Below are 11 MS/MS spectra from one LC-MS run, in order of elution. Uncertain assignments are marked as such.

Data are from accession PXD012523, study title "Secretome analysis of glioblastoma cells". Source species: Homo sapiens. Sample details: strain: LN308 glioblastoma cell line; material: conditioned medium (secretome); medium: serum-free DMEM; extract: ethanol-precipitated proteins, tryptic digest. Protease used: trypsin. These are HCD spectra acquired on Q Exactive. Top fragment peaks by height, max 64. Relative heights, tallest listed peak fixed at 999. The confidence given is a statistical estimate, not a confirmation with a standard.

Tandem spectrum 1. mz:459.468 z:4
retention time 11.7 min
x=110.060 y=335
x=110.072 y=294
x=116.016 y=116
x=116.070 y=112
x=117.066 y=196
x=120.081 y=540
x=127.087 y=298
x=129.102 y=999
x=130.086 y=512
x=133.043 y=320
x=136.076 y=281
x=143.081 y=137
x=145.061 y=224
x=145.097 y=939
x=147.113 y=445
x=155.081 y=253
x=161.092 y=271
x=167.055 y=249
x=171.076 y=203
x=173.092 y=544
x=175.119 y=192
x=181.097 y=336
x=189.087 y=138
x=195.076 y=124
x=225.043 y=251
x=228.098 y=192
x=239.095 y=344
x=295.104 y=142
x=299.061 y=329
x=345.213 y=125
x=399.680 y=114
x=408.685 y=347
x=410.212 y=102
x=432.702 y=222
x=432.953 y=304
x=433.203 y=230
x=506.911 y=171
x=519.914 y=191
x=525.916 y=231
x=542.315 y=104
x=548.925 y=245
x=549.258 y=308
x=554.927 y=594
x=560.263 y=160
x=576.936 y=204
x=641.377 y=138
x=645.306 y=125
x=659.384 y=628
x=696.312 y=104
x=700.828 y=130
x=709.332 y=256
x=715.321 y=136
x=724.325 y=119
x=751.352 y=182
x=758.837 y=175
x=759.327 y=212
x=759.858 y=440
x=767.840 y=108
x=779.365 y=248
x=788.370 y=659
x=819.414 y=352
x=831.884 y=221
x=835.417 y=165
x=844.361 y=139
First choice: ATSGTEH(cam)QFC(cam)GGRLEK, doubtful, 35% or another sequence or form, leaning, 65%
Ions assigned: 110.072 -> imm H, 117.066 -> int. SG-CO, 120.081 -> imm F, 129.102 -> y1-H2O, 130.086 -> y1-NH3, 133.043 -> imm C(cam), 145.061 -> int. SG, 145.097 -> a2, 147.113 -> y1, 155.081 -> b2-H2O, 161.092 -> int. TS-CO, 171.076 -> int. TS-H2O, 173.092 -> b2, 189.087 -> int. TS, 410.212 -> y7++, 506.911 -> y12+++, 525.916 -> y13+++, 554.927 -> y14+++, 641.377 -> y6-H2O, 659.384 -> y6, 700.828 -> y11-NH3++, 709.332 -> y11++, 751.352 -> y12-NH3++, 759.858 -> y12++, 779.365 -> y13-H2O++, 788.370 -> y13++, 819.414 -> y7, 831.884 -> y14++

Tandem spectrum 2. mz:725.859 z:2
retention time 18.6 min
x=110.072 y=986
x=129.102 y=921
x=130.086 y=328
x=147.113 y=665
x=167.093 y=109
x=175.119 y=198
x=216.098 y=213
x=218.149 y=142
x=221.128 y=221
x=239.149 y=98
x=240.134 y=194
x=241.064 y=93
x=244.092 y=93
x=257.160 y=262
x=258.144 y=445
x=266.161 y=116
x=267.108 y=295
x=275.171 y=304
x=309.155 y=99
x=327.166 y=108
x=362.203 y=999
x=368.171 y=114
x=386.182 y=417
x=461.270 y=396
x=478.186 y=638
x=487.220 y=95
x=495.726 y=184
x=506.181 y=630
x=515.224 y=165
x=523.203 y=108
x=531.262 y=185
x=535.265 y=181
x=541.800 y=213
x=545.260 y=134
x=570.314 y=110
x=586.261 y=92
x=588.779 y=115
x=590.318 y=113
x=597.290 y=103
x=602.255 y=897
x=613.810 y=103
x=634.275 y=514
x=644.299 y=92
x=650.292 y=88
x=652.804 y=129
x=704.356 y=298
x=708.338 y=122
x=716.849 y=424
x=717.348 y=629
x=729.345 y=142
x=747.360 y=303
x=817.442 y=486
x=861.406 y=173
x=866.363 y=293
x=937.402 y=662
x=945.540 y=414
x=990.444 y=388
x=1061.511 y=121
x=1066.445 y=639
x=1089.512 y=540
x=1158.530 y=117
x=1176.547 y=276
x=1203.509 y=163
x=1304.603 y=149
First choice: C(pyrocam)PAGHKLNEVSQK, leaning, 75% or another sequence or form, doubtful, 25%
Ions assigned: 110.072 -> imm H, 129.102 -> y1-H2O, 130.086 -> y1-NH3, 147.113 -> y1, 216.098 -> int. SQ, 241.064 -> b2, 244.092 -> int. NE, 257.160 -> y2-H2O, 258.144 -> y2-NH3, 266.161 -> int. HK, 275.171 -> y2, 362.203 -> y3, 461.270 -> y4, 478.186 -> a5, 495.726 -> b9++, 506.181 -> b5, 541.800 -> y9++, 545.260 -> b10++, 570.314 -> y10++, 588.779 -> b11++, 590.318 -> y5, 634.275 -> b6, 652.804 -> b12++, 704.356 -> y6, 716.849 -> prec-H2O++, 717.348 -> prec-NH3++, 729.345 -> b7-H2O, 747.360 -> b7, 817.442 -> y7, 861.406 -> b8, 945.540 -> y8, 990.444 -> b9, 1061.511 -> a10, 1089.512 -> b10, 1158.530 -> b11-H2O, 1176.547 -> b11, 1304.603 -> b12

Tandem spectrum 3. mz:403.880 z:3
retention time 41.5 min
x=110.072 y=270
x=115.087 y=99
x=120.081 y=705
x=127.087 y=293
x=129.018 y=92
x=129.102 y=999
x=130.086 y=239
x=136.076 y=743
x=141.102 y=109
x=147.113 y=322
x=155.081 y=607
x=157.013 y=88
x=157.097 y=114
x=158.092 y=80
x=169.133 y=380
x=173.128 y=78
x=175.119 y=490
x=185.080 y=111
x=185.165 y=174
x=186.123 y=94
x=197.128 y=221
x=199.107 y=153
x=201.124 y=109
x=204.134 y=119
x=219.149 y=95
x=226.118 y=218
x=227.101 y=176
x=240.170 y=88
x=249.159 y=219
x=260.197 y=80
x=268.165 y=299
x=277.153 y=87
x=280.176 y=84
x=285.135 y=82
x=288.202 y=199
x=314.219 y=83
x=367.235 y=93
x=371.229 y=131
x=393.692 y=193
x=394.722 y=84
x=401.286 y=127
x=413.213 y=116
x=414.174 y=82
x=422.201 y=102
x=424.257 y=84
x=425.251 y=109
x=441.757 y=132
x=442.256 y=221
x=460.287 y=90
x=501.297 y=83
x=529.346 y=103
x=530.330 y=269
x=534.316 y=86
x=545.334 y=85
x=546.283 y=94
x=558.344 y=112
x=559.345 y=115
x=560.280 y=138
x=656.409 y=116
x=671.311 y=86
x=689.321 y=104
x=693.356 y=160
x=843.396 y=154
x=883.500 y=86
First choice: (+26)-AGLVGPEFHEK, fairly confident, 85% or another sequence or form, doubtful, 15%
Matched intensity: 42%
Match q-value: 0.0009
Protein match: Plectin (PLEC, Q15149)
Location: 3221-3231
Ions assigned: 110.072 -> imm H, 120.081 -> imm F, 127.087 -> a2, 129.102 -> y1-H2O, 130.086 -> y1-NH3, 147.113 -> y1, 155.081 -> b2, 240.170 -> a3, 268.165 -> b3, 367.235 -> b4, 393.692 -> y6++, 413.213 -> y3, 414.174 -> int. EFH, 422.201 -> y7++, 424.257 -> b5, 560.280 -> y4, 671.311 -> y5-H2O, 689.321 -> y5, 843.396 -> y7

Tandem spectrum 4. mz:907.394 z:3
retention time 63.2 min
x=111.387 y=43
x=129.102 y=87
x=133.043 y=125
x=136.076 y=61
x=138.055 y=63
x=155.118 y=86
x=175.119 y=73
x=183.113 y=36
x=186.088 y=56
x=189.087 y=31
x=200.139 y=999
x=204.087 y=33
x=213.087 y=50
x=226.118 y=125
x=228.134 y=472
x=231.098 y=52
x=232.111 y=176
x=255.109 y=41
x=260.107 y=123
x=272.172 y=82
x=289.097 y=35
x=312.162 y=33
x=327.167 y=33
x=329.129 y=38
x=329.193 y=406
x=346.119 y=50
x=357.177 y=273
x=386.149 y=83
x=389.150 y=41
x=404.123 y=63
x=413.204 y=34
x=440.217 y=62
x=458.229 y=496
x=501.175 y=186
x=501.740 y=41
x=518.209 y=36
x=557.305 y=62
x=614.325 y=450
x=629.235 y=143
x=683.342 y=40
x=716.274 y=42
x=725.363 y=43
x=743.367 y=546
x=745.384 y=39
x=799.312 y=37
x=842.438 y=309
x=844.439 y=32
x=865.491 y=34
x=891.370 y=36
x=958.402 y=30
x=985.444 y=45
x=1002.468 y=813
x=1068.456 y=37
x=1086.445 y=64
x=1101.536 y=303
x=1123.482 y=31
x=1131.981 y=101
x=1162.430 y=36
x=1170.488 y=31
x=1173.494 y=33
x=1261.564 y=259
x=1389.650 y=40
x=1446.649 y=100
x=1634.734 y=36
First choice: (cam)-GIETPQC(cam)DQSTGQC(cam)VC(cam)VEGVEGPR, leaning, 70% or another sequence or form, doubtful, 30%
Ions assigned: 133.043 -> imm C(cam), 175.119 -> y1, 186.088 -> int. GQ, 189.087 -> int. ST, 200.139 -> a2, 213.087 -> int. ET-H2O, 226.118 -> int. PQ, 228.134 -> b2, 231.098 -> int. ET, 232.111 -> int. C(cam)V-CO, 260.107 -> int. C(cam)V, 272.172 -> y2, 289.097 -> int. QC(cam), 312.162 -> y3-NH3, 327.167 -> int. TPQ, 329.193 -> y3, 346.119 -> int. GQC(cam), 357.177 -> b3, 386.149 -> int. PQC(cam), 389.150 -> int. C(cam)VE, 404.123 -> int. QC(cam)D, 413.204 -> y8-NH3++, 440.217 -> b4-H2O, 458.229 -> b4, 501.175 -> int. PQC(cam)D, 501.740 -> y9++, 557.305 -> y5, 614.325 -> y6, 629.235 -> int. PQC(cam)DQ, 683.342 -> b6, 725.363 -> y7-H2O, 743.367 -> y7, 842.438 -> y8, 958.402 -> b8, 985.444 -> y9-NH3, 1002.468 -> y9, 1068.456 -> b9-H2O, 1086.445 -> b9, 1101.536 -> y10, 1123.482 -> y20-NH3++, 1131.981 -> y20++, 1173.494 -> b10, 1261.564 -> y11, 1446.649 -> y13, 1634.734 -> y15

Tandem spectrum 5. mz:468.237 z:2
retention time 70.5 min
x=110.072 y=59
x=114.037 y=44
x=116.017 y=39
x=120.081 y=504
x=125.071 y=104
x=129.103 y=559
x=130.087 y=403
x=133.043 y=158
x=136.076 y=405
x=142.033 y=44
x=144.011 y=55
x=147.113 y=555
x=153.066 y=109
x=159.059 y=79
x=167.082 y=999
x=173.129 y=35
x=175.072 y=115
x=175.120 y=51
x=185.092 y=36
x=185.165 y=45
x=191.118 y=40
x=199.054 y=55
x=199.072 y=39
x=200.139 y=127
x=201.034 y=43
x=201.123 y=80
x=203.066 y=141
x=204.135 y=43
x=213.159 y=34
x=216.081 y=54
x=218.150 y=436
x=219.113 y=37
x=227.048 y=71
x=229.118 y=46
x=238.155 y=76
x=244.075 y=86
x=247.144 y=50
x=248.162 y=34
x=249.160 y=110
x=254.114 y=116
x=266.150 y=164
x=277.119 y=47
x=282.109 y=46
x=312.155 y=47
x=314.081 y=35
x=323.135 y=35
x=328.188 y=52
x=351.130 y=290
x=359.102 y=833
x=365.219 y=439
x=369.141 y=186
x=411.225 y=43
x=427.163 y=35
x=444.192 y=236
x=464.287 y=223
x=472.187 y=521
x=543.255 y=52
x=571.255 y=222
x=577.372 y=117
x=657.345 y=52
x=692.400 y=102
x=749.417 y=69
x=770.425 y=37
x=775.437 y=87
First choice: (+26)-C(cam)GDLVFAK, fairly confident, 90%
Matched intensity: 61%
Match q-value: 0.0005
Protein match: Hepatoma-derived growth factor (HDGF, P51858)
Location: 12-19
Ions assigned: 120.081 -> imm F, 129.103 -> y1-H2O, 130.087 -> y1-NH3, 133.043 -> imm C(cam), 147.113 -> y1, 159.059 -> a1, 185.165 -> int. LV-CO, 191.118 -> int. FA-CO, 200.139 -> y2-H2O, 201.123 -> y2-NH3, 213.159 -> int. LV, 216.081 -> a2, 218.150 -> y2, 219.113 -> int. FA, 229.118 -> int. DL, 244.075 -> b2, 247.144 -> int. VF, 328.188 -> int. DLV, 359.102 -> b3, 365.219 -> y3, 444.192 -> a4, 464.287 -> y4, 472.187 -> b4, 571.255 -> b5, 577.372 -> y5, 692.400 -> y6, 749.417 -> y7

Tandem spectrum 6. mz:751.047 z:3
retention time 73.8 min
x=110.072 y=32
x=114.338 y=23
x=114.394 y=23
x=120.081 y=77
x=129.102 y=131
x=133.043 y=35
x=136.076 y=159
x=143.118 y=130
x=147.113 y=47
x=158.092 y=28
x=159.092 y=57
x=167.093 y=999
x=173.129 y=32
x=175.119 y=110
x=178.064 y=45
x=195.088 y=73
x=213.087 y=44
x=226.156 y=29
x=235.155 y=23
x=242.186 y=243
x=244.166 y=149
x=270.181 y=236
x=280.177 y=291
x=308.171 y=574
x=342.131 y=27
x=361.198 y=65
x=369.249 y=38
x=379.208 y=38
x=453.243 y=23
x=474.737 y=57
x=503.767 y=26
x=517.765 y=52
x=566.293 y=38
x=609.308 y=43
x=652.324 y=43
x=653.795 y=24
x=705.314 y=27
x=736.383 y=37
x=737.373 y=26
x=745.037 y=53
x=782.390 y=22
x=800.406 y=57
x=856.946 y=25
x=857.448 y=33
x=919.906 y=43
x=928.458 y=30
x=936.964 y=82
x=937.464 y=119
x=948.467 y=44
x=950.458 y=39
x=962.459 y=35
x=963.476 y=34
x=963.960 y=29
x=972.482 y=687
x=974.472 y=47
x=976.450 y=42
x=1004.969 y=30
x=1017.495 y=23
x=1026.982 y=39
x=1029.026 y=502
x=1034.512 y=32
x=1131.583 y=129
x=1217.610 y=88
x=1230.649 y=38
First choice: H(cam)LAC(cam)LPREPGLC(cam)TWQSLR, leaning, 70% or (cam)-HLAC(cam)LPREPGLC(cam)TWQSLR, doubtful, 20%
Localization is not certain.
Protein match: Metalloproteinase inhibitor 1 (TIMP1, P01033)
Location: 186-203
Ions assigned for the leading candidate: 110.072 -> imm H, 133.043 -> imm C(cam), 158.092 -> y1-NH3, 159.092 -> imm W, 167.093 -> a1, 175.119 -> y1, 280.177 -> a2, 308.171 -> b2, 361.198 -> b3-H2O, 379.208 -> b3, 453.243 -> b7++, 517.765 -> b8++, 566.293 -> b9++, 609.308 -> y10++, 652.324 -> b5, 745.037 -> prec-H2O+++, 800.406 -> y13++, 856.946 -> y14++, 857.448 -> y14++ 13C, 928.458 -> y15-NH3++, 936.964 -> y15++, 937.464 -> y15++ 13C, 950.458 -> y7, 963.476 -> y16-H2O++, 963.960 -> y16-NH3++, 972.482 -> y16++, 1017.495 -> b8-NH3, 1029.026 -> y17++, 1034.512 -> b8, 1217.610 -> y10

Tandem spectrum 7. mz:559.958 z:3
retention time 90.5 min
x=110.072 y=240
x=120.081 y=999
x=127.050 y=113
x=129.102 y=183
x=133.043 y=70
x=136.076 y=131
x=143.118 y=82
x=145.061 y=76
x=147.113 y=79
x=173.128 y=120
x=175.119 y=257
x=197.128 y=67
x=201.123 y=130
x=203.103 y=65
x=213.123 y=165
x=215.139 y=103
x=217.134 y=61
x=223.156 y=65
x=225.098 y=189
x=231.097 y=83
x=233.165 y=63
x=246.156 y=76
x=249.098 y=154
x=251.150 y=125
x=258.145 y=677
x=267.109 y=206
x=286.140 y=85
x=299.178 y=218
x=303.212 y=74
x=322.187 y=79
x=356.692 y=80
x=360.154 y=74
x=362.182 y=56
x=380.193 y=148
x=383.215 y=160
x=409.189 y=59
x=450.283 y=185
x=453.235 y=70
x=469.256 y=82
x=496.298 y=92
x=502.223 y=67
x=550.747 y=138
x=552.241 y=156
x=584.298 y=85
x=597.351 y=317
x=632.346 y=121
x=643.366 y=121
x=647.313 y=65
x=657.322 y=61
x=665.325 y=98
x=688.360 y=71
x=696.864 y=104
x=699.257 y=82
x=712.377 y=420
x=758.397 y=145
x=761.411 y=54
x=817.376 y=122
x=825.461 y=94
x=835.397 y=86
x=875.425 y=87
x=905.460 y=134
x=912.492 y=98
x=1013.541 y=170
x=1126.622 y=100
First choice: (cam)-DIEHLTSLDFFRK, leaning, 70% or another sequence or form, doubtful, 30%
Ions assigned: 110.072 -> imm H, 120.081 -> imm F, 129.102 -> y1-H2O, 145.061 -> a1, 147.113 -> y1, 173.128 -> int. SL-CO, 197.128 -> int. LT-H2O, 201.123 -> int. SL, 215.139 -> int. LT, 217.134 -> y3-NH3++, 223.156 -> int. HL-CO, 249.098 -> int. EH-H2O, 251.150 -> int. HL, 258.145 -> a2, 267.109 -> int. EH, 286.140 -> b2, 299.178 -> y4++, 303.212 -> y2, 356.692 -> y5++, 362.182 -> int. IEH-H2O, 380.193 -> int. IEH, 450.283 -> y3, 552.241 -> b4, 597.351 -> y4, 632.346 -> y10++, 647.313 -> b5-H2O, 665.325 -> b5, 688.360 -> y11-NH3++, 696.864 -> y11++, 712.377 -> y5, 825.461 -> y6, 835.397 -> b7-H2O, 912.492 -> y7, 1013.541 -> y8, 1126.622 -> y9

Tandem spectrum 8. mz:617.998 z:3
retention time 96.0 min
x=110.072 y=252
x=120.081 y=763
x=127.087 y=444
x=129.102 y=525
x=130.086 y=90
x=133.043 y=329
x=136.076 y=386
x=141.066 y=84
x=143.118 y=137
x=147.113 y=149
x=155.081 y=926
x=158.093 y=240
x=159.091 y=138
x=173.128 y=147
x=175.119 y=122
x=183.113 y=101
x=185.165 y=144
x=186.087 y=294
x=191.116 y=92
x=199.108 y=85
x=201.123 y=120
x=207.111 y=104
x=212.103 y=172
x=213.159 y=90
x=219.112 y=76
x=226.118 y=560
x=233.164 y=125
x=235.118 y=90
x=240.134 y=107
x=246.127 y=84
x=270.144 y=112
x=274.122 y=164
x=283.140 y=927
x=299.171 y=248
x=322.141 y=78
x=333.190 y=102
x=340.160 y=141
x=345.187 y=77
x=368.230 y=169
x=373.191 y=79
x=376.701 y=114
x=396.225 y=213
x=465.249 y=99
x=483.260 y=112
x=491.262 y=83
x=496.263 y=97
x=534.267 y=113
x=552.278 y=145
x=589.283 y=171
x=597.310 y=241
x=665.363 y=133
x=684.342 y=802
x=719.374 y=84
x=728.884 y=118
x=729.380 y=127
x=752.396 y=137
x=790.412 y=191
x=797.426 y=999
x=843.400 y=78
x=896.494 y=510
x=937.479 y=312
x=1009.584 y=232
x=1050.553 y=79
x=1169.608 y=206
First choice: (+26)-AGAGLSSLC(cam)LVLSTRPHS, fairly confident, 90%
Matched intensity: 66%
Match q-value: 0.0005
Protein match: Putative hydrolase DDAH2 (DDAH2, O95865)
Location: 268-285
Ions assigned: 110.072 -> imm H, 127.087 -> a2, 133.043 -> imm C(cam), 155.081 -> b2, 173.128 -> int. LS-CO, 183.113 -> int. LS-H2O, 185.165 -> int. LV-CO, 186.087 -> int. GAG, 201.123 -> int. LS, 213.159 -> int. LV, 226.118 -> b3, 235.118 -> int. PH, 246.127 -> int. LC(cam)-CO, 274.122 -> int. LC(cam), 283.140 -> b4, 299.171 -> int. GAGL, 340.160 -> y3, 345.187 -> int. STR, 368.230 -> a5, 373.191 -> int. C(cam)LV, 396.225 -> b5, 465.249 -> b6-H2O, 483.260 -> b6, 496.263 -> y4, 552.278 -> b7-H2O, 597.310 -> y5, 665.363 -> b8-H2O, 684.342 -> y6, 728.884 -> y13++, 729.380 -> y13++ 13C, 797.426 -> y7, 843.400 -> b9, 896.494 -> y8, 1009.584 -> y9, 1169.608 -> y10

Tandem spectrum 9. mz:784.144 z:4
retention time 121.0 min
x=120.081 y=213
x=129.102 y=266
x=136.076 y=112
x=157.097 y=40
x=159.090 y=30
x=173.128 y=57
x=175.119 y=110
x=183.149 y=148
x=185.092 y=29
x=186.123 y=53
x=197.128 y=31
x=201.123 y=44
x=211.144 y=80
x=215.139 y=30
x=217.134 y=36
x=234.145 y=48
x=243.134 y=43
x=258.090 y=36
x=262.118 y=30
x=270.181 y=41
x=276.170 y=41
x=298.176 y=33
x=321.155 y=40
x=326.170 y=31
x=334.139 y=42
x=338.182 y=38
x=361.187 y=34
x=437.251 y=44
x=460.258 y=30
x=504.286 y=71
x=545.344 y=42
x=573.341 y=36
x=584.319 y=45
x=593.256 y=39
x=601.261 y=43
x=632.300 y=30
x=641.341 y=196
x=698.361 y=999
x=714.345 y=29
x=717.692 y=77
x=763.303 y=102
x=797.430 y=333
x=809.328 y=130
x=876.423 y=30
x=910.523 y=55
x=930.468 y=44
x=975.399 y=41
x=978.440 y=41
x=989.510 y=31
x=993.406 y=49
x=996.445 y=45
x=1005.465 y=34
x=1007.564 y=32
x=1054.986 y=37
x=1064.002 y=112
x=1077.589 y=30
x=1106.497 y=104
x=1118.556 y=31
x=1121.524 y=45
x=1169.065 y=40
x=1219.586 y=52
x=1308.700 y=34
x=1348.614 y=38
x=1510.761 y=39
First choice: GKDYESEPSLLEFKPFSN(deam)GPLVGGFVYR, fairly confident, 85% or another sequence or form, doubtful, 15%
Matched intensity: 80%
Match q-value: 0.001
Protein match: Hedgehog-interacting protein (HHIP, Q96QV1)
Location: 471-498
Ions assigned: 120.081 -> imm F, 129.102 -> int. VG-CO, 136.076 -> imm Y, 157.097 -> int. VG, 173.128 -> int. SL-CO, 175.119 -> y1, 183.149 -> int. PL-CO, 185.092 -> int. PS, 186.123 -> b2, 201.123 -> int. SL, 211.144 -> int. PL, 215.139 -> int. LE-CO, 243.134 -> int. LE, 262.118 -> int. GGF, 270.181 -> int. LVG, 276.170 -> int. FK, 298.176 -> int. PSL, 321.155 -> y2-NH3, 338.182 -> y2, 361.187 -> int. VGGF, 437.251 -> y3, 460.258 -> int. KPFS, 504.286 -> y9++, 584.319 -> y4, 593.256 -> b5, 601.261 -> int. PFSN(deam)GP, 641.341 -> y5, 698.361 -> y6, 797.430 -> y7, 809.328 -> b7, 975.399 -> b9-H2O, 993.406 -> b9, 1007.564 -> y9, 1054.986 -> b19-H2O++, 1064.002 -> b19++, 1106.497 -> b10, 1169.065 -> b21++, 1219.586 -> b11, 1348.614 -> b12, 1510.761 -> y14

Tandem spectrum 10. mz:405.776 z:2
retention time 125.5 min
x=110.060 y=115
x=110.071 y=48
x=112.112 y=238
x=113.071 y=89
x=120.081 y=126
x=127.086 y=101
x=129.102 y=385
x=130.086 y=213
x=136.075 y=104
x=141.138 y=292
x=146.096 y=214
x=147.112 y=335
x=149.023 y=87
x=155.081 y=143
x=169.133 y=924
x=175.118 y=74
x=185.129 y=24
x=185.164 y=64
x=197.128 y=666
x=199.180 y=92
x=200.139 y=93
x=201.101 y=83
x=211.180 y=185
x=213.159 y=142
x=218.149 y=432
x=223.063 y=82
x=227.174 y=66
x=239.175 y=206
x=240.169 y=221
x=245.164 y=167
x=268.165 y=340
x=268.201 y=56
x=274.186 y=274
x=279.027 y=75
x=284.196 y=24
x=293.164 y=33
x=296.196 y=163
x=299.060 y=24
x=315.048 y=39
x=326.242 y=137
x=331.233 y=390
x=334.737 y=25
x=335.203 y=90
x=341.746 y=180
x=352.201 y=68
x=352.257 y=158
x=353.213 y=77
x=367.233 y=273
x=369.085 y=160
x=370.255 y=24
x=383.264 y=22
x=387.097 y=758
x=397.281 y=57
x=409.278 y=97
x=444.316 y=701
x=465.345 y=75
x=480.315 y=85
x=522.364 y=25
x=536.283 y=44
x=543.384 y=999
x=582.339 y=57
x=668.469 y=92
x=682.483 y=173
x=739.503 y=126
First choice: (+26)-QLVALLK, tentative, 60% or (+26)-QLVLALK, doubtful, 20% or another sequence or form, doubtful, 20%
These differ by one swap of neighbours.
Ions assigned for the leading candidate: 127.086 -> a1, 129.102 -> y1-H2O, 130.086 -> y1-NH3, 147.112 -> y1, 155.081 -> b1, 240.169 -> a2, 268.165 -> b2, 284.196 -> int. LVA, 367.233 -> b3, 397.281 -> int. LVAL, 444.316 -> y4, 543.384 -> y5

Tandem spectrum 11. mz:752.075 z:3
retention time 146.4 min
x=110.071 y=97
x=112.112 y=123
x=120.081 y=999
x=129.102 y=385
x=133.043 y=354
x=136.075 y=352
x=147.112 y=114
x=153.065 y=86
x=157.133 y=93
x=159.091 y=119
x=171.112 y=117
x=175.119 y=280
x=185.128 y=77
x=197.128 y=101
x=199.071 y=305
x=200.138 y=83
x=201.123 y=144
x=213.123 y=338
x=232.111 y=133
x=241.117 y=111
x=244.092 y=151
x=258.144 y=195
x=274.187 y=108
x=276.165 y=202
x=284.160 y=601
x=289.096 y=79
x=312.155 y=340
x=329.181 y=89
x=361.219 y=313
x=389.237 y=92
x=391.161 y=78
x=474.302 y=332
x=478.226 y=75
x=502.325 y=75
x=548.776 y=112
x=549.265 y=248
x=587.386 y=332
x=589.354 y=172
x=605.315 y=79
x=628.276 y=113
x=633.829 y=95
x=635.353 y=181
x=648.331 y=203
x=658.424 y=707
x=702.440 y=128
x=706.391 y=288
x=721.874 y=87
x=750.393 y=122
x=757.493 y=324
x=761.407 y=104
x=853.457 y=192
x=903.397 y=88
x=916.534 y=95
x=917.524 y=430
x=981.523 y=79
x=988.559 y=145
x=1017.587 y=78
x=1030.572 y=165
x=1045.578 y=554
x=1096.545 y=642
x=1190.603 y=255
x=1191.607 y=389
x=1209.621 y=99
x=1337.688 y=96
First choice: not identified